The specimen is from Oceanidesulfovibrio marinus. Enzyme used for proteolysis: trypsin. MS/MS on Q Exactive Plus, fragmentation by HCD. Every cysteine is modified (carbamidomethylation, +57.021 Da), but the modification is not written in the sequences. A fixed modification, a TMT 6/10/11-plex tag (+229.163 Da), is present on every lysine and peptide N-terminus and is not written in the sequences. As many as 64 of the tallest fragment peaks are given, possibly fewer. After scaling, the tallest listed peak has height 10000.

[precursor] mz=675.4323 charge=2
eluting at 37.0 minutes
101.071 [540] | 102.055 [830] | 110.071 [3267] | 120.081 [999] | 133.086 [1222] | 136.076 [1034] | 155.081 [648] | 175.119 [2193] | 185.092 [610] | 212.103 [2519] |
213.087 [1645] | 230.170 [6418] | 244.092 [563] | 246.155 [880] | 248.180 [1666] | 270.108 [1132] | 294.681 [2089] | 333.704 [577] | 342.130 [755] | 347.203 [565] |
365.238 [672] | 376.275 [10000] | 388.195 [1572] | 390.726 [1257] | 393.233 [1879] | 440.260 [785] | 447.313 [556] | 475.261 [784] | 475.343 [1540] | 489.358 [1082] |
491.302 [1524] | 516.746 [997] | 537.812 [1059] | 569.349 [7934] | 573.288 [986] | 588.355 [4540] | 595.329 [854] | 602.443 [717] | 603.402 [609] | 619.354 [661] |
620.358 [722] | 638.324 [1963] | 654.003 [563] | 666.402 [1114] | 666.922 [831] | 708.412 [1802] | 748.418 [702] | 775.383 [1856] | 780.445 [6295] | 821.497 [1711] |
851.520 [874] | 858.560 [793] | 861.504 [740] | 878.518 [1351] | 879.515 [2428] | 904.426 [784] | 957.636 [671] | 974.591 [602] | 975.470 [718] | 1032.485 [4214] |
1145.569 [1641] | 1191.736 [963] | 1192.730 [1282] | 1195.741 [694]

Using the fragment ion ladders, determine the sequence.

Charge 2+ and m/z 675.4323 put the neutral mass of the precursor at 1348.850 Da.

Series: y; read from: C-terminus; start: water plus a proton (19.018):
y1 376.275: +357.257 = K(+229.16)
y2 489.358: +113.083 = L/I
y3 602.443: +113.085 = L/I
y5 858.560: +256.117 = tentatively Q + Q
y6 957.636: +99.076 = V
From the final y ion to the whole peptide (MH+): 392.22 = Y with the terminal +229.16

Beginning at a proton (1.007), read the b ions from the N-terminus:
b1 393.233: +392.226 = Y with the terminal +229.16
b3 620.358: +227.125 = a gap that fits A + R, or L/I + N, or Q + V (order open)
b4 748.418: +128.060 = Q
b5 861.504: +113.086 = L/I
b6 974.591: +113.087 = L/I
Step from the final b ion to the whole peptide (MH+ - H2O): 357.26 = K(+229.16)

Joining the ladders at b 620.358 and y 858.560: 128.05 = Q

Record: peptide YVQQLIK, matched; mass 1348.848 Da, calculated. The ladders do not distinguish L from I.

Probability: 99%
Annotation:
  376.275 y1
  489.358 y2
  602.443 y3
  858.560 y5
  957.636 y6
  393.233 b1
  620.358 b3
  748.418 b4
  861.504 b5
  974.591 b6
  365.238 a1
  666.922 prec-NH3²⁺
  101.071 imm Q
  136.076 imm Y
  230.170 intact tag